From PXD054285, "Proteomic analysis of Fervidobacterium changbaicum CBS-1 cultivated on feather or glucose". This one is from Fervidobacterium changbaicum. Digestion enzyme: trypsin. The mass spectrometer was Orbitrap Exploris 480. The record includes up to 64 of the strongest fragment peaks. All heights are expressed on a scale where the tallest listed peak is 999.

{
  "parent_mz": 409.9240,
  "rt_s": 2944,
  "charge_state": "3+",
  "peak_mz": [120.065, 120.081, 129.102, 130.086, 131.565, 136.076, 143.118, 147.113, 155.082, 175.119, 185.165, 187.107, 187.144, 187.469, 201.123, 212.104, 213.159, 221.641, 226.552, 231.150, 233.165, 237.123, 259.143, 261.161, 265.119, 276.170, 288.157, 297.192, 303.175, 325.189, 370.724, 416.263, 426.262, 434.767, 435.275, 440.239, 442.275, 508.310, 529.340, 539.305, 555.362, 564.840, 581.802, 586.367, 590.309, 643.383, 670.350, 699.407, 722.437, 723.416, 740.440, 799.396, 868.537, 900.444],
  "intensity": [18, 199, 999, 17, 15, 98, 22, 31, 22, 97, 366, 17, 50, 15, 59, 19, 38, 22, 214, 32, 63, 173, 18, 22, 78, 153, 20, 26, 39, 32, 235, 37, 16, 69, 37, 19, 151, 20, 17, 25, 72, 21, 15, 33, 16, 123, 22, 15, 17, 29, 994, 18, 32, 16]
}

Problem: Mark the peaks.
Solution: 175.119 y1 +R, 303.175 y2 +Q, 416.263 y3 +I, 529.340 y4 +I, 586.367 y5 +G, 643.383 y6 +G, 740.440 y7 +P, 370.724 y7++, 868.537 y8 +K, 434.767 y8++, 508.310 y9++ +F, 564.840 y10++ +I, 213.159 b2 +VI, 699.407 b7, 723.416 y7-NH3, 426.262 y8-NH3++, 185.165 a2, 155.082 PG internal, 212.104 PGG internal, 233.165 IF-CO internal, 261.161 IF internal, 276.170 FK internal, 120.081 immonium F

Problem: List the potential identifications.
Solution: VIFKPGGIIQR [confident, 99%]